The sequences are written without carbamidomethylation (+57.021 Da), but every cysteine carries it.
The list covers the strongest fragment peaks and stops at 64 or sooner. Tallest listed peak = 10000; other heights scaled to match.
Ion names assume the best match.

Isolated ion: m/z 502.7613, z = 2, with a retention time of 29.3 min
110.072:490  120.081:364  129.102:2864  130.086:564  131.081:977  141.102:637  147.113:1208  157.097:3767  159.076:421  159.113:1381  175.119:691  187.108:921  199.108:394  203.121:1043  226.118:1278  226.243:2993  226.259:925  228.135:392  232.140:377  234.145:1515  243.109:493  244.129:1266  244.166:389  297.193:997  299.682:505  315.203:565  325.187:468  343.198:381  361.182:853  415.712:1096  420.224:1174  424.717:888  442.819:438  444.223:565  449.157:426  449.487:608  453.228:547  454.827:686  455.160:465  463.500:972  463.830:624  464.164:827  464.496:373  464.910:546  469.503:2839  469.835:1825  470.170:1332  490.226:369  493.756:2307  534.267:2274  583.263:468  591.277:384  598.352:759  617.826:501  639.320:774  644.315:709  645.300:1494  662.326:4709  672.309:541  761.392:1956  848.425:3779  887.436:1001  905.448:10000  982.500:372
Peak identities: 147.113 is y1 | 234.145 is y2 | 420.224 is y3 | 534.267 is y4 | 662.326 is y5 | 761.392 is y6 | 848.425 is y7 | 424.717 is y7^2+ | 905.448 is y8 | 453.228 is y8^2+ | 157.097 is b2 | 244.129 is b3 | 343.198 is b4 | 130.086 is y1-NH3 | 644.315 is y5-H2O | 645.300 is y5-NH3 | 415.712 is y7-H2O^2+ | 887.436 is y8-H2O | 444.223 is y8-H2O^2+ | 226.118 is b3-H2O | 325.187 is b4-H2O | 129.102 is a2 | 315.203 is a4 | 493.756 is precursor-H2O^2+ | 159.113 is internal-SV-CO | 187.108 is internal-SV | 228.135 is internal-VQ | 243.109 is internal-QN
First choice: VGSVQNWSK (prob. 99%)
Calculated mass: 1003.5087 Da
Precursor mass error: -0.6 ppm
Intensity explained: 64%
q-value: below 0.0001
Protein match: Aluminum induced protein with YGL and LRDR motifs (At3g22850, Q9LIL3)
Taxon: Arabidopsis thaliana
Measured neutral mass: 1003.508 Da
Residues the ladder does not order: none

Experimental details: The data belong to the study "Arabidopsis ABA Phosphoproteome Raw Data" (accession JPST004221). The sample was obtained from Arabidopsis thaliana. Sample details: strain: Col-0; genotype: wild type; material: root; treatment: abscisic acid (ABA); dose: 50 µM; time: 0 min; extract: phosphopeptide enrichment (HAMMOC). Peptides were generated by digestion with trypsin. For these measurements the instrument was Q Exactive and fragmentation was done by HCD.